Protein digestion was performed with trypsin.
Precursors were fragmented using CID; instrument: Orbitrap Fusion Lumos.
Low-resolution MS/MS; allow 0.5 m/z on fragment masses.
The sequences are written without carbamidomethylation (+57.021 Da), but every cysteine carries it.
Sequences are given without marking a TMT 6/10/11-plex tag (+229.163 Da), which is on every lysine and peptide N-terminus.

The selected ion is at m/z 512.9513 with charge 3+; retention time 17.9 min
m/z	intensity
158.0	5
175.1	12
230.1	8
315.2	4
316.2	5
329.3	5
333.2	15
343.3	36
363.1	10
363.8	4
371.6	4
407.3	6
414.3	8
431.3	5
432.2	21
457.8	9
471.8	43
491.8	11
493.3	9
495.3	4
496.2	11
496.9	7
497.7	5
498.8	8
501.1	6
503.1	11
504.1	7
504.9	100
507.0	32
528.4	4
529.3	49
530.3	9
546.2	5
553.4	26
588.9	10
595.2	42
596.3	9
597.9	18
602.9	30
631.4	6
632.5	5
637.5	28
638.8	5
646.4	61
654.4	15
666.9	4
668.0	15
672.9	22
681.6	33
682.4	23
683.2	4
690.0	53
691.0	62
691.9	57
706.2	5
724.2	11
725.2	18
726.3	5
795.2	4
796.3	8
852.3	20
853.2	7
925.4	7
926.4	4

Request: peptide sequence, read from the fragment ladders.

Precursor m/z 512.9513 at 3+ works out to 1535.832 Da neutral mass.

We read the y series from the C-terminus, starting from water plus a proton (19.018):
y1 175.1: +156.1 = R
y3 333.2: +158.1 = tentatively A + S, or G + T, order unknown
y4 432.2: +99.0 = V
y5 595.2: +163.0 = Y
y6 724.2: +129.0 = E
y(n) 852.3: +128.1 = tentatively Q, or A + G, order unknown
MH+ - last y ion: 684.5 = a gap, left open

b fragments, read from the N-terminus, starting with one proton (1.007):
b1 343.3: +342.3 = L/I with the terminal +229.16
b2 414.3: +71.0 = A
b3 529.3: +115.0 = D

The complement of y 852.3 lies 156.2 from b 529.3: R

Reading, N- to C-terminus: LADR<gap 128.1>EYV<gap 158.1>R (unresolved stretches are given as masses). L stands for leucine or isoleucine, which have the same mass.

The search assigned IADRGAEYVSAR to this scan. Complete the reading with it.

128.1: GA, 128.059 by calculation
158.1: SA, 158.069 by calculation
The peptide's calculated mass is 1535.826 Da.

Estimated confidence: 99%
Assignments: 175.1 is y1 | 316.2 is y3-NH3 | 333.2 is y3 | 343.3 is b1 | 407.3 is b6 2+ | 414.3 is b2 | 432.2 is y4 | 471.8 is b7 2+ | 496.2 is y9-NH3 2+ or y9-H2O 2+ | 504.9 is y9 2+ | 507.0 is parent-H2O 3+ | 529.3 is b3 | 530.3 is b3 isotope | 553.4 is b8 2+ or y10-H2O 2+ | 588.9 is y11-H2O 2+ | 595.2 is y5 | 596.3 is y5 isotope | 597.9 is y11 2+ | 602.9 is b9 2+ | 637.5 is b10-H2O 2+ | 646.4 is b10 2+ | 672.9 is b11-H2O 2+ | 681.6 is b11 2+ | 724.2 is y6 | 852.3 is y8 | 853.2 is y8 isotope